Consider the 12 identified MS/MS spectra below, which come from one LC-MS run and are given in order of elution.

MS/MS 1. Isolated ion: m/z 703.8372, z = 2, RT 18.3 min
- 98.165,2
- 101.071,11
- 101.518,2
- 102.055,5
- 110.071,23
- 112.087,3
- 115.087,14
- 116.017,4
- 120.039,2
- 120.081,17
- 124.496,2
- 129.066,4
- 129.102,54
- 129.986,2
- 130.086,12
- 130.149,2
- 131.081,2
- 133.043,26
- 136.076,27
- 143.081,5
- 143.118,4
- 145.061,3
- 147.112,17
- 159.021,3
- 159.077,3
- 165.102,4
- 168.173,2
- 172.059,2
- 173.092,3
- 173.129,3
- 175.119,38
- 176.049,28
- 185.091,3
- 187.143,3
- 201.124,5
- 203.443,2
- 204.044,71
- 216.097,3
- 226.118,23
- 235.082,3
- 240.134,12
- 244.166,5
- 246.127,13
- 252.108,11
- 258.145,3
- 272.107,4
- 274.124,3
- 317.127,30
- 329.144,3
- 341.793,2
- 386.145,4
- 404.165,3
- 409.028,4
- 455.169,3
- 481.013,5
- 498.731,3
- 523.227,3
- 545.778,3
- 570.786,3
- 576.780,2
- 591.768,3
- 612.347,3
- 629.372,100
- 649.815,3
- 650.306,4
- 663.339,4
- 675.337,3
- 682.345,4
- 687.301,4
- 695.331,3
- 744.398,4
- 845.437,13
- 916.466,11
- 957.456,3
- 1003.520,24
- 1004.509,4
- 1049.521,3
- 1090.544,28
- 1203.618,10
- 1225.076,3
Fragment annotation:
y1 +R	175.119
y5	629.372
y6 +D	744.398
y7 +T	845.437
y9 +SA	1003.520
y10 +S	1090.544
y10(2+)	545.778
y11 +L	1203.618
b1 +[+43.0058]-C[+57.0215]	204.044
b2 +L	317.127
y5-17	612.347
b3-18	386.145
a1	176.049
precursor-17(2+)	695.331
int. SA-28	131.081
int. SA	159.077
int. AT	173.092
int. LS-28	173.129
int. LS	201.124
int. PQ	226.118
immonium Q	101.071
immonium R-17	112.087
immonium C(cam)	133.043
Best hit: [+43.0058]-C[+57.0215]LSSATDPQTKR
Estimated probability: 99%
Modified residues: carbamylation on the N-terminus and carbamidomethylation on C1; Backbone bonds with an ion: 7 of 11; Organism: Homo sapiens; Observed mass: 1405.660 Da

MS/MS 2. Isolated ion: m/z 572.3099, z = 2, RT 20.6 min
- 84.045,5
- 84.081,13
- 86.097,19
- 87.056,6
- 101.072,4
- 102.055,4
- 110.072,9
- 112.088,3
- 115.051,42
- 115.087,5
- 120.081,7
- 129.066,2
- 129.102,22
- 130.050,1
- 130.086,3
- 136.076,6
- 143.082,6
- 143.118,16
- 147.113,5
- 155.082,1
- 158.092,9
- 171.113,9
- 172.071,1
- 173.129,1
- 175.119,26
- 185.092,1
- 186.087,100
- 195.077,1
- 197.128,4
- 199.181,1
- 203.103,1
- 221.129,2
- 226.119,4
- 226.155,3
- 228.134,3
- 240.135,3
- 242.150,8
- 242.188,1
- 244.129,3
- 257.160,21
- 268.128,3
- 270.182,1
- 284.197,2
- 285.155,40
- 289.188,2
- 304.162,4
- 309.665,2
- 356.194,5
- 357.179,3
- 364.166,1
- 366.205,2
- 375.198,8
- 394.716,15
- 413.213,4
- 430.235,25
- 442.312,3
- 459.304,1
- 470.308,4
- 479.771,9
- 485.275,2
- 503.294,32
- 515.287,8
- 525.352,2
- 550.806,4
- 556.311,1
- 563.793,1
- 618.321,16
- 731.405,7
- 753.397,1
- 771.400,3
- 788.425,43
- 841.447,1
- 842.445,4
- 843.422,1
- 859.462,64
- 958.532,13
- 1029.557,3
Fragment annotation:
y1 +R	175.119
y2 +E	304.162
y3 +A	375.198
y4 +K	503.294
y5 +D	618.321
y5(2+)	309.665
y6 +L	731.405
y6(2+)	366.205
y7 +G	788.425
y7(2+)	394.716
y8 +A	859.462
y8(2+)	430.235
y9 +V	958.532
y9(2+)	479.771
y10(2+) +A	515.287
b1 +[+43.0058]-A	115.051
b2 +A	186.087
b3 +V	285.155
b4 +A	356.194
b5 +G	413.213
y7-17	771.400
y8-18	841.447
y8-17	842.445
a1	87.056
a2	158.092
a3	257.160
precursor-17(2+)	563.793
int. AG-28	101.072
int. AG	129.066
int. AV-28	143.118
int. AV	171.113
int. VAG	228.134
int. AVA	242.150
int. DK	244.129
int. AGLD	357.179
immonium E-18	84.045
immonium K-17	84.081
immonium L/I	86.097
immonium E	102.055
immonium R-17	112.088
Best hit: [+43.0058]-AAVAGLDKAER
Estimated probability: 99%
Modified residues: carbamylation on the N-terminus; Backbone bonds with an ion: 10 of 10; Organism: Homo sapiens; Observed mass: 1142.605 Da

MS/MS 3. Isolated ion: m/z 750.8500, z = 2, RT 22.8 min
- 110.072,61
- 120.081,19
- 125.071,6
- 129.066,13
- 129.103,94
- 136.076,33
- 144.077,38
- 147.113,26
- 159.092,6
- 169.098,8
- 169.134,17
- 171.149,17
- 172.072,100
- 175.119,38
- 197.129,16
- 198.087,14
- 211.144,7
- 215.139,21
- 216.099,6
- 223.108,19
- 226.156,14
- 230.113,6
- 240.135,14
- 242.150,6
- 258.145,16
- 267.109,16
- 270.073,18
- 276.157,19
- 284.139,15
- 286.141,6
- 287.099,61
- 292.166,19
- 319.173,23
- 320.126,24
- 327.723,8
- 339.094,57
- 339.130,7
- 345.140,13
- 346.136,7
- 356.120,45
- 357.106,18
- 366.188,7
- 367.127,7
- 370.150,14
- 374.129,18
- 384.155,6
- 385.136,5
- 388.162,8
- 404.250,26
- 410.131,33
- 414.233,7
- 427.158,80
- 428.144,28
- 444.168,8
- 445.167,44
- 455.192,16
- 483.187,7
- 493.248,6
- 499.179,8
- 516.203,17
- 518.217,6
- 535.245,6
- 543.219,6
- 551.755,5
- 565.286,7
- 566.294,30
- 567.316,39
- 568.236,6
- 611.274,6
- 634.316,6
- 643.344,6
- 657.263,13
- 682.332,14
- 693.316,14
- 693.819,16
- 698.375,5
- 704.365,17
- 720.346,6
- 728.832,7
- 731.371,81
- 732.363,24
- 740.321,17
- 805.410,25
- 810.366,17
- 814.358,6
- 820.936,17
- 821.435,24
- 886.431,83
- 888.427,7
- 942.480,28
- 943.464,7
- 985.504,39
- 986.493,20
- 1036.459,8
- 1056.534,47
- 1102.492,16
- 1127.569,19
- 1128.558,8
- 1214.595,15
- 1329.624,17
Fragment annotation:
y1 +K	147.113
y2 +E	276.157
y3 +K	404.250
y4 +Y	567.316
y5 +D	682.332
y7 +GF	886.431
y8 +V	985.504
y8(2+)	493.248
y9 +A	1056.534
y10 +A	1127.569
y11 +S	1214.595
y12 +D	1329.624
b1 +[+43.0058]-Q	172.072
b2 +D	287.099
b3 +S	374.129
b4 +A	445.167
b5 +A	516.203
y1-18	129.103
y2-18	258.145
b2-17	270.073
b3-18	356.120
b3-17	357.106
b4-18	427.158
b4-17	428.144
b5-17	499.179
a1	144.077
a3	346.136
int. SAA	230.113
int. AAV	242.150
int. YK	292.166
int. GFD	320.126
int. DSAA	345.140
int. GFDY	483.187
immonium F	120.081
immonium Y	136.076
Best hit: [+43.0058]-QDSAAVGFDYKEK
Estimated probability: 99%
Modified residues: carbamylation on the N-terminus; Backbone bonds with an ion: 11 of 12; Organism: Homo sapiens; Observed mass: 1499.685 Da

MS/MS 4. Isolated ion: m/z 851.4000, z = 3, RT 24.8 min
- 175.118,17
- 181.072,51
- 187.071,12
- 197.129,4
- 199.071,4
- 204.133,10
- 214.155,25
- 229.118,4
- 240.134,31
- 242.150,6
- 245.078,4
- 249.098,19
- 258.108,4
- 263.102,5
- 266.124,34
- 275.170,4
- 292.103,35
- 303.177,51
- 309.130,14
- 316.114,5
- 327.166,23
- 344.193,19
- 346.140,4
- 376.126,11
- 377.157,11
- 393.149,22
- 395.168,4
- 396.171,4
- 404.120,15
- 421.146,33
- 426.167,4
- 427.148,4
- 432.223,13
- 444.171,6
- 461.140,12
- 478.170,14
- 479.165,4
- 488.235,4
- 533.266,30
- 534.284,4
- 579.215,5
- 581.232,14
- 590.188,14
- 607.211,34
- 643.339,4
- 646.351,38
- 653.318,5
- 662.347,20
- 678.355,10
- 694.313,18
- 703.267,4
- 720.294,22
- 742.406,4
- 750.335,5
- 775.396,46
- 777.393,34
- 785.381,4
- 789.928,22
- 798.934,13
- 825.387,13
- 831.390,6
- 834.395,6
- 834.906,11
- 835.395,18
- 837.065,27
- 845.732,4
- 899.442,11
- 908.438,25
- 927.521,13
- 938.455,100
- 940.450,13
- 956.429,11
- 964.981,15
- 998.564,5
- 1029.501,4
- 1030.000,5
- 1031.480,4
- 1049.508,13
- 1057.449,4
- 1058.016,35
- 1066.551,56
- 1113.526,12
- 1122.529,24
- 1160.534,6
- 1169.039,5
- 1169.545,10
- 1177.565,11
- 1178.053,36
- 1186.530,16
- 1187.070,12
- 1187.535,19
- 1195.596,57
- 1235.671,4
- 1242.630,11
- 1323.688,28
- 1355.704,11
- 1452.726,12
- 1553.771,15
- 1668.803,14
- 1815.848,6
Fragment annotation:
y1 +R	175.118
y2 +Q	303.177
y3 +E	432.223
y4 +T	533.266
y5 +I	646.351
y6 +E	775.396
y7 +Y	938.455
y8 +K	1066.551
y9 +E	1195.596
y10 +K	1323.688
y10(2+)	662.347
y11 +E	1452.726
y12 +T	1553.771
y12(2+)	777.393
y13 +D	1668.803
y13(2+)	834.906
y14(2+) +F	908.438
y15(2+) +I	964.981
y16(2+) +E	1029.501
y17(2+) +G	1058.016
y18(2+) +E	1122.529
b1 +[+43.0058]-H	181.072
b2 +Q	309.130
y14-18(2+)	899.442
y18-18(2+)	1113.526
y19-17(2+)	1178.053
b2-17	292.103
b3-17	421.146
b4-17	478.170
b5-17	607.211
b6-17	720.294
precursor-17(3+)	845.732
int. EG	187.071
int. QE	258.108
int. FD	263.102
int. EGE	316.114
int. QEGE	444.171
int. TEKE	488.235
y16(2+)+i	1030.000
Best hit: [+43.0058]-HQEGEIFDTEKEKYEITEQR
Estimated probability: 99%
Modified residues: carbamylation on the N-terminus; Backbone bonds with an ion: 19 of 19; Organism: Homo sapiens; Observed mass: 2551.178 Da

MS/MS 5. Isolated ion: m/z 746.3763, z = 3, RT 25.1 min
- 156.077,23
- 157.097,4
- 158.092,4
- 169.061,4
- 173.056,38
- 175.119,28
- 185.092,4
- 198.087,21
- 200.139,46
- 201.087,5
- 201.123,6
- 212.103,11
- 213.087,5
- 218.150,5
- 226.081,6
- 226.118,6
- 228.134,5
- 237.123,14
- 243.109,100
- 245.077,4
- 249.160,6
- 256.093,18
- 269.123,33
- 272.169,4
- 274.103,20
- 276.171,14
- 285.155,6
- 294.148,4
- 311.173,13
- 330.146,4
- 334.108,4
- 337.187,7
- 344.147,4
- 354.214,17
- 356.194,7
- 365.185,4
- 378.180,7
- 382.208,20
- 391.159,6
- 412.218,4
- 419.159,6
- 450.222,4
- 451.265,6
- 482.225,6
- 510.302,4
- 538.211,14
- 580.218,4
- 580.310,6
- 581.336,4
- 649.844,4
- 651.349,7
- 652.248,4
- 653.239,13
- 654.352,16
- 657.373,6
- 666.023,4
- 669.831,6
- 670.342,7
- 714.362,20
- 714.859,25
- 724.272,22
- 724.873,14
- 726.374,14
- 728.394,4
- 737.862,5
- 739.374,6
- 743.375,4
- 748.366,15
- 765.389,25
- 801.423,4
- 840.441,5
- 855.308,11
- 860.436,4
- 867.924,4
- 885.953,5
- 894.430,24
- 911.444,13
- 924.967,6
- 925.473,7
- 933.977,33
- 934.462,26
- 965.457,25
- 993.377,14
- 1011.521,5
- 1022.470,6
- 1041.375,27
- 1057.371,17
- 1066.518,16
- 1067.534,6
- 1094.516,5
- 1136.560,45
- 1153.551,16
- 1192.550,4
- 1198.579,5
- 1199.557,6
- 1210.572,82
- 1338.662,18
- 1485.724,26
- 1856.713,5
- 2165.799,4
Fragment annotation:
y1 +R	175.119
y3 +YL	451.265
y4 +E	580.310
y5 +A	651.349
y6 +N	765.389
y7 +E	894.430
y8 +A	965.457
y9 +T	1066.518
y10 +S	1153.551
y11 +G	1210.572
y12 +K	1338.662
y12(2+)	669.831
y13 +F	1485.724
y13(2+)	743.375
y17(2+)	933.977
y1-17	158.092
y6-17	748.366
y11-18	1192.550
y17-18(2+)	924.967
y17-17(2+)	925.473
b10-17	1067.534
int. PNG	269.123
int. NGI	285.155
int. PNGI	382.208
int. PNGIFK	657.373
Best hit: [+42.0106]-EAKPNGIFKGSTAENAEYLR
Estimated probability: 85%
Runners-up: EAK[+42.0106]PNGIFKGSTAENAEYLR, 10%
Modified residues: acetylation on the N-terminus; Backbone bonds with an ion: 13 of 19; Organism: Homo sapiens; Observed mass: 2236.107 Da

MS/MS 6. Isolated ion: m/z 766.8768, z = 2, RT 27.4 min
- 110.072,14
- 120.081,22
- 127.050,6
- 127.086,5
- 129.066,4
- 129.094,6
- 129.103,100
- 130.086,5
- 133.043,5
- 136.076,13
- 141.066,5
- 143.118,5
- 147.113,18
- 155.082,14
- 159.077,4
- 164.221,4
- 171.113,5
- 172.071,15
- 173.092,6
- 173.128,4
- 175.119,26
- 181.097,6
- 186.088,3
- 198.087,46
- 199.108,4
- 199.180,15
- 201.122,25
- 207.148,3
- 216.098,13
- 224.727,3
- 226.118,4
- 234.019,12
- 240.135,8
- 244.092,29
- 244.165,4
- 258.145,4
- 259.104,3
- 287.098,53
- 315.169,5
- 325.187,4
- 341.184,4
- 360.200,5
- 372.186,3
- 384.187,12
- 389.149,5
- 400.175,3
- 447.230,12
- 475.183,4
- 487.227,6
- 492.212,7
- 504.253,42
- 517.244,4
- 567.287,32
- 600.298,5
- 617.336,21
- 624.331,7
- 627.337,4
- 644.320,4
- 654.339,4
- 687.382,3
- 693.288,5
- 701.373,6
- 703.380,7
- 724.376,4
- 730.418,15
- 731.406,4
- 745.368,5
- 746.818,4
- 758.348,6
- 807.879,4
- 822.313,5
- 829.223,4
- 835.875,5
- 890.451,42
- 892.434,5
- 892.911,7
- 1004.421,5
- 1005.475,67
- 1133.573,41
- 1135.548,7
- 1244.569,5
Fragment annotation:
y1 +R	175.119
y3 +GQ	360.200
y4 +S	447.230
y5 +G	504.253
y6 +I	617.336
y7 +L	730.418
y8 +C[+57.0215]	890.451
y9 +D	1005.475
y10 +K	1133.573
y10(2+)	567.287
b2 +[+43.0058]-GA	172.071
b3 +D	287.098
y5-17	487.227
a3	259.104
int. IG-28	143.118
int. IG	171.113
int. GQ	186.088
int. IGS-18	240.135
int. IGS	258.145
int. DC[+57.0215]L	389.149
int. IKDC[+57.0215]	517.244
immonium C(cam)	133.043
Best hit: [+43.0058]-GADIKDC[+57.0215]LIGSGQR
Estimated probability: 99%
Modified residues: carbamylation on the N-terminus and carbamidomethylation on C7; Backbone bonds with an ion: 11 of 13; Organism: Homo sapiens; Observed mass: 1531.739 Da

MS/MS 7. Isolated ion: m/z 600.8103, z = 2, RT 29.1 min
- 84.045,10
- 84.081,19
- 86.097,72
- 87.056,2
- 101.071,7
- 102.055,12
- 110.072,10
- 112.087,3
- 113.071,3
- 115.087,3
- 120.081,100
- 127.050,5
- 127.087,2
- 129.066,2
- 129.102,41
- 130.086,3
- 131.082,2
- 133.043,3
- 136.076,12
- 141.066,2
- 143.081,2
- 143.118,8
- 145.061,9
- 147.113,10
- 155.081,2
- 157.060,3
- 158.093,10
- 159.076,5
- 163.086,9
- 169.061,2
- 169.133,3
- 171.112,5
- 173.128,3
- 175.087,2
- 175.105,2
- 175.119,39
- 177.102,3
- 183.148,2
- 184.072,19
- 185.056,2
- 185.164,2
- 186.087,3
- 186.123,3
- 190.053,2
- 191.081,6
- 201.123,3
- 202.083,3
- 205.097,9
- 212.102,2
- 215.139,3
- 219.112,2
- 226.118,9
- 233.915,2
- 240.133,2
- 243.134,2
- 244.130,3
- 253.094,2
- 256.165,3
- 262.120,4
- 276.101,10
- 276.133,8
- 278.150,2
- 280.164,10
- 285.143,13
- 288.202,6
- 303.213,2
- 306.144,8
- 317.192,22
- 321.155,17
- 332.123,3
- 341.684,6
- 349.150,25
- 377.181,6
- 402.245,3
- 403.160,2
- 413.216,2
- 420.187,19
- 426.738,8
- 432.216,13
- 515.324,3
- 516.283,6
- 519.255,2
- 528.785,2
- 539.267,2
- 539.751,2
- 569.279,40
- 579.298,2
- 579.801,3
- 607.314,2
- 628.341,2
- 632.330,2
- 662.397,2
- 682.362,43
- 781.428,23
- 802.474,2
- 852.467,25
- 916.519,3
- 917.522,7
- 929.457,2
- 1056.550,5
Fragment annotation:
y1 +R	175.119
y3 +AA	317.192
y4 +D	432.216
y5 +H	569.279
y5(2+)	285.143
y6 +I	682.362
y6(2+)	341.684
y7 +V	781.428
y8 +A	852.467
y8(2+)	426.738
y10 +GF	1056.550
y10(2+)	528.785
b1 +[+43.0058]-T	145.061
b2 +G	202.083
b3 +F	349.150
b4 +A	420.187
b5 +V	519.255
b6 +I	632.330
y1-17	158.093
y5-18(2+)	276.133
b2-18	184.072
a3	321.155
int. AA-28	115.087
int. AA	143.081
int. AV-28	143.118
int. AV	171.112
int. GF-28	177.102
int. GF	205.097
int. FA	219.112
int. HD	253.094
immonium L/I	86.097
immonium H	110.072
immonium R-17	112.087
immonium F	120.081
Best hit: [+43.0058]-TGFAVIHDAAR
Estimated probability: 99%
Modified residues: carbamylation on the N-terminus; Backbone bonds with an ion: 9 of 10; Organism: Homo sapiens; Observed mass: 1199.606 Da

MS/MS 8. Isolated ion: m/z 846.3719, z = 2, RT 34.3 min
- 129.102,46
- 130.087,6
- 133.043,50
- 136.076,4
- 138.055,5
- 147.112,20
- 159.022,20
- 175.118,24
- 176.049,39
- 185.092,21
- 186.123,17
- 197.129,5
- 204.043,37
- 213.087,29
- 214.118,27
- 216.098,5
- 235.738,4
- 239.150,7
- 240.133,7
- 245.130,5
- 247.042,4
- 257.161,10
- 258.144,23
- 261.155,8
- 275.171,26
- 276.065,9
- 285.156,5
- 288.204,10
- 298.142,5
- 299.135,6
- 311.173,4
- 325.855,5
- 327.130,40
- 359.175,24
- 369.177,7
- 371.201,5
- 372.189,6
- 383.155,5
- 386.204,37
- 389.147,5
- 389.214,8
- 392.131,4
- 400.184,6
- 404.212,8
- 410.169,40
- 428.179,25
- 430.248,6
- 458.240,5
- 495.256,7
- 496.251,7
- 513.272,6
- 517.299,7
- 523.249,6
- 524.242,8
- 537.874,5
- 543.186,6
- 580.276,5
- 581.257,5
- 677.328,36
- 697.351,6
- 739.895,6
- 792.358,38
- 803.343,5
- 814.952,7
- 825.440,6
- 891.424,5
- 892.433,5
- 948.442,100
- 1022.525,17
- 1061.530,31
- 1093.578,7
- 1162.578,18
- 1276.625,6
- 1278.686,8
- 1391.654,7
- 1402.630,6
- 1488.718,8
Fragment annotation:
y1 +K	147.112
y2 +Q	275.171
y3 +E	404.212
y4 +I	517.299
y5 +C[+57.0215]	677.328
y6 +D	792.358
y7 +V	891.424
y8 +G	948.442
y9 +L	1061.530
y10 +T	1162.578
y11 +N	1276.625
y12 +D	1391.654
y13 +P	1488.718
b1 +[+43.0058]-C[+57.0215]	204.043
y1-18	129.102
y1-17	130.087
y2-18	257.161
y2-17	258.144
y3-18	386.204
a1	176.049
int. PD-28	185.092
int. PD	213.087
int. NT	216.098
int. DC[+57.0215]	276.065
int. PDN	327.130
int. DC[+57.0215]I	389.147
int. PDNT	428.179
immonium C(cam)	133.043
y7+i	892.433
Best hit: [+43.0058]-C[+57.0215]PDNTLGVDC[+57.0215]IEQK
Estimated probability: 99%
Modified residues: carbamylation on the N-terminus, carbamidomethylation on C1 and carbamidomethylation on C10; Backbone bonds with an ion: 13 of 13; Organism: Homo sapiens; Observed mass: 1690.729 Da

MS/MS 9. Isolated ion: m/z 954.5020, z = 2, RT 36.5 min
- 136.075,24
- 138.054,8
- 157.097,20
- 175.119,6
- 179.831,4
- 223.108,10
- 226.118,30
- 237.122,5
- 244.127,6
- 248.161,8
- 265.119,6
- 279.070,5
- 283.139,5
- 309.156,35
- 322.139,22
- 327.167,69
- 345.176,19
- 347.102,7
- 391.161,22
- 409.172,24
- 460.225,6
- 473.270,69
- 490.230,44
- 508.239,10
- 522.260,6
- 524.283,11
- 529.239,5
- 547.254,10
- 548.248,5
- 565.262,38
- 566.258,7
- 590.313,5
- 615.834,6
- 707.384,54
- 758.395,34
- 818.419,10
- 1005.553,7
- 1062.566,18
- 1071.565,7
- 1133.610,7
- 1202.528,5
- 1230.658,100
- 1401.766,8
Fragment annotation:
y2 +TK	248.161
y4 +PQ	473.270
y6 +PH	707.384
y9 +GIQ	1005.553
y10 +G	1062.566
y11 +A	1133.610
y12 +P	1230.658
y12(2+)	615.834
b1 +[+43.0058]-I	157.097
b2 +S	244.127
b3 +T	345.176
b4 +Y	508.239
b5 +G	565.262
y7-17	818.419
b2-18	226.118
b3-18	327.167
b4-18	490.230
b5-18	547.254
b15-17(2+)	758.395
int. TY-28	237.122
int. TY	265.119
int. PAGG	283.139
int. TYG	322.139
int. STYG	409.172
int. PAGGIQ	524.283
immonium Y	136.075
Best hit: [+43.0058]-ISTYGLPAGGIQPHPQTK
Estimated probability: 99%
Modified residues: carbamylation on the N-terminus; Backbone bonds with an ion: 12 of 17; Organism: Homo sapiens; Observed mass: 1906.989 Da

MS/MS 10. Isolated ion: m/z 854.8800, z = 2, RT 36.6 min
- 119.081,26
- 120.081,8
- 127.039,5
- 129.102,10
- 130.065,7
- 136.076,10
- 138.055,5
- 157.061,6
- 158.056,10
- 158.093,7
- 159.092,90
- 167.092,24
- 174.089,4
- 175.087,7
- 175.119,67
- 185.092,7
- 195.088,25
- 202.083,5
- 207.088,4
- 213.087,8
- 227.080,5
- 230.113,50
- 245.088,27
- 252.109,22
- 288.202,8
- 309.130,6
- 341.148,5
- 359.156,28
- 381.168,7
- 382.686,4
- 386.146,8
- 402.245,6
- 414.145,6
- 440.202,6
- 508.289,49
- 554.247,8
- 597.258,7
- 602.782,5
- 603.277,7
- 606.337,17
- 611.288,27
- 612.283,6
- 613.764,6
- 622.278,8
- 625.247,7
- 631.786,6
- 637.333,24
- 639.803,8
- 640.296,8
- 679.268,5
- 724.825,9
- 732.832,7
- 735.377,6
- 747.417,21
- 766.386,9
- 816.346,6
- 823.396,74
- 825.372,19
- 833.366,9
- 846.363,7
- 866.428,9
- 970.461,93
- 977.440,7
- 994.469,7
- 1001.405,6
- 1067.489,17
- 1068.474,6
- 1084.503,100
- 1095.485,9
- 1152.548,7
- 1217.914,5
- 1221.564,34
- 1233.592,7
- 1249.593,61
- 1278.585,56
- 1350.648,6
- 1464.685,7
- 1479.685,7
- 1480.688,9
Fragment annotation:
y1 +R	175.119
y2 +I	288.202
y4 +GY	508.289
y5 +E	637.333
y6 +E	766.386
y7 +G	823.396
y8 +F	970.461
y9 +N	1084.503
y10 +H	1221.564
y10(2+)	611.288
y11 +G	1278.585
y11(2+)	639.803
y12 +W	1464.685
y12(2+)	732.832
b1 +[+43.0058]-N	158.056
b2 +S	245.088
b5 +WGH	625.247
y1-17	158.093
y9-17	1067.489
y10-17(2+)	602.782
b2-18	227.080
b3-17	414.145
precursor-17(2+)	846.363
int. GH-28	167.092
int. GH	195.088
int. HN	252.109
int. GHN	309.130
int. WGH	381.168
immonium F	120.081
immonium Y	136.076
immonium W	159.092
Best hit: [+43.0058]-NSWGHNFGEEGYIR
Estimated probability: 99%
Modified residues: carbamylation on the N-terminus; Backbone bonds with an ion: 12 of 13; Organism: Homo sapiens; Observed mass: 1707.745 Da

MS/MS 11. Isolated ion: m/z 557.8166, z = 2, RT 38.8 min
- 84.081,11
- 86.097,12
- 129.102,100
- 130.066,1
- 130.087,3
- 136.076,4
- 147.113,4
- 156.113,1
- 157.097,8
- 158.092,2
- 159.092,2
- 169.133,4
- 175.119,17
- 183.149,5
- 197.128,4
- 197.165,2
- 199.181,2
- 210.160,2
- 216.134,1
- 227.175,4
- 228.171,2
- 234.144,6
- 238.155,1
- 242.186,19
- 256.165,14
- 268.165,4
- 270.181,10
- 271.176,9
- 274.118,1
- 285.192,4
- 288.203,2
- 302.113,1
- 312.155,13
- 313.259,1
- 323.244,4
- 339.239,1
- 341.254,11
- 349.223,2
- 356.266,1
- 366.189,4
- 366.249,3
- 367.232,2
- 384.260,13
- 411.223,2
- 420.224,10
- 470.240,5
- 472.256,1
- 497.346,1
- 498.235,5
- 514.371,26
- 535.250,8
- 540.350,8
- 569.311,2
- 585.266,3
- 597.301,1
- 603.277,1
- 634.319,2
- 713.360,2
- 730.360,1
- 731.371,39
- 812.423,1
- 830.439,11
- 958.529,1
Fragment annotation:
y1 +K	147.113
y2 +S	234.144
y3 +W	420.224
y4 +D	535.250
y5 +V	634.319
y6 +P	731.371
y6(2+)	366.189
y7 +V	830.439
y8 +K	958.529
b1 +[+43.0058]-I	157.097
b2 +K	285.192
b3 +V	384.260
y1-17	130.087
y2-18	216.134
y6-18	713.360
y7-18	812.423
b2-17	268.165
b3-18	366.249
b3-17	367.232
a1	129.102
a3	356.266
int. VP-28	169.133
int. VP	197.128
int. KV	228.171
int. WS	274.118
int. DW	302.113
int. PVD	312.155
int. VPVD	411.223
int. PVDW	498.235
int. PVDWS	585.266
immonium K-17	84.081
immonium L/I	86.097
immonium W	159.092
Best hit: [+43.0058]-IKVPVDWSK
Estimated probability: 99%
Modified residues: carbamylation on the N-terminus; Backbone bonds with an ion: 8 of 8; Organism: Homo sapiens; Observed mass: 1113.619 Da

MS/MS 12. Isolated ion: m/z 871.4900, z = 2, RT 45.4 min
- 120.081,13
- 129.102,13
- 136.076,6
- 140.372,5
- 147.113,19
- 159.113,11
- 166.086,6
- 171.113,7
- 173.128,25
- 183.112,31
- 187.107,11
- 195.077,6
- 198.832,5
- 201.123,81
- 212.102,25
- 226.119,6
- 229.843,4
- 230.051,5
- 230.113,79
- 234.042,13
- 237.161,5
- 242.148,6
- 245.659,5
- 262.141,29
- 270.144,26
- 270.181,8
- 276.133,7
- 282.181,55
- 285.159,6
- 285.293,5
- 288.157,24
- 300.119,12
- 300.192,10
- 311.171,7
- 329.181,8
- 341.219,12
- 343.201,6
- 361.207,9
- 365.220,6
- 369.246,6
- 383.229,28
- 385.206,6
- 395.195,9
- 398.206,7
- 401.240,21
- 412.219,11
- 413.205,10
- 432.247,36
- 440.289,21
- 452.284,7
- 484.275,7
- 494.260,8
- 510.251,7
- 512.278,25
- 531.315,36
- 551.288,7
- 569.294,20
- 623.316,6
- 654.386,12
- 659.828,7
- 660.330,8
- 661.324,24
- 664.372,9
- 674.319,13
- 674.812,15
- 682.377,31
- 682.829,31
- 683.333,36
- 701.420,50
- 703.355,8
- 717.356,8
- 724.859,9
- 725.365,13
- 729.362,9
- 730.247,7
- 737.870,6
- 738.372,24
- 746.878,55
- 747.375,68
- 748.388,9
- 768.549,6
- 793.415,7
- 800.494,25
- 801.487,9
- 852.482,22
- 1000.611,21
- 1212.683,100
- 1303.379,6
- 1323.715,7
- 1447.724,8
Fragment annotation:
y1 +K	147.113
y2 +D	262.141
y3 +V	361.207
y4 +A	432.247
y5 +V	531.315
y7 +GI	701.420
y8 +V	800.494
y10 +SI	1000.611
y12 +PD	1212.683
b2 +IS	201.123
b3 +V	300.192
b4 +T	401.240
y1-18	129.102
y3-18	343.201
y13-17	1323.715
b2-18	183.112
b3-18	282.181
b4-18	383.229
b5-17	512.278
a2	173.128
int. SVT-18	270.144
int. IVG	270.181
int. SVT	288.157
int. PDS	300.119
int. VTQ-18	311.171
int. VTQ	329.181
int. GIVA	341.219
int. VAVD	385.206
int. PDSI	413.205
int. PDSIVG	569.294
Best hit: ISVTQPDSIVGIVAVDK picked at isotope +1
Estimated probability: 90%
Modified residues: none; Backbone bonds with an ion: 12 of 16; Organism: Homo sapiens; Observed mass: 1740.965 Da (M+1 peak)

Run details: The sample comes from Homo sapiens. Conditions of this sample: material: lung tissue; clinical group: lung squamous cell carcinoma tumor; method: label-free LC-MS/MS, Q Exactive, basic reversed-phase fractionation; fraction: bRPLC fraction 01. Digestion protease: trypsin. Fragmentation = HCD.